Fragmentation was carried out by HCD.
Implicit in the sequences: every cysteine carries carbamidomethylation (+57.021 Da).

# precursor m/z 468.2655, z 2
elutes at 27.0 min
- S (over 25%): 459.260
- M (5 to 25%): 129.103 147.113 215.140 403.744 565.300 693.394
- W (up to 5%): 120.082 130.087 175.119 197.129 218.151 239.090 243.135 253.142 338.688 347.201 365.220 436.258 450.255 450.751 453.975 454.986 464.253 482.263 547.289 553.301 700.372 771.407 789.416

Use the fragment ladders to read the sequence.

At charge 2+, a precursor m/z of 468.2655 gives a neutral mass of 934.516 Da.

y series from the C-terminal end, starting value H2O + H+ (19.018):
y1 147.113: +128.095 = K
y2 218.151: +71.038 = A
y3 365.220: +147.069 = F
y4 436.258: +71.038 = A
y5 565.300: +129.042 = E
y6 693.394: +128.094 = K
Gap from the last y ion to MH+: 242.13 = a gap (could be E + L/I, or K + N, in either order)

The b ions, taken from the N-terminus, build up from a proton (1.007):
b2 243.135: +242.128 = a gap (could be E + L/I, or K + N, in either order)
b(n) 789.416: +546.281 = a gap that this step does not resolve
MH+ minus water minus the last b ion: 128.10 = K

Combined: [242.128 Da]KEAFAK. These steps give only the mass of each gap.

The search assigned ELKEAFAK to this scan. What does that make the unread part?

242.128 Da is EL, whose residues add up to 242.127.
Total: 934.512 Da calculated, 934.516 Da from the precursor.

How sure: near certain, 99%
Annotated peaks: 120.082 imm(F), 129.103 y1-H2O, 130.087 y1-NH3, 147.113 y1, 215.140 a2, 218.151 y2, 243.135 b2, 338.688 y6-NH3(2+), 347.201 y6(2+), 365.220 y3, 403.744 y7(2+), 436.258 y4, 459.260 precursor-H2O(2+), 482.263 b4-H2O, 547.289 y5-H2O, 553.301 b5-H2O, 565.300 y5, 693.394 y6, 700.372 b6-H2O, 771.407 b7-H2O, 789.416 b7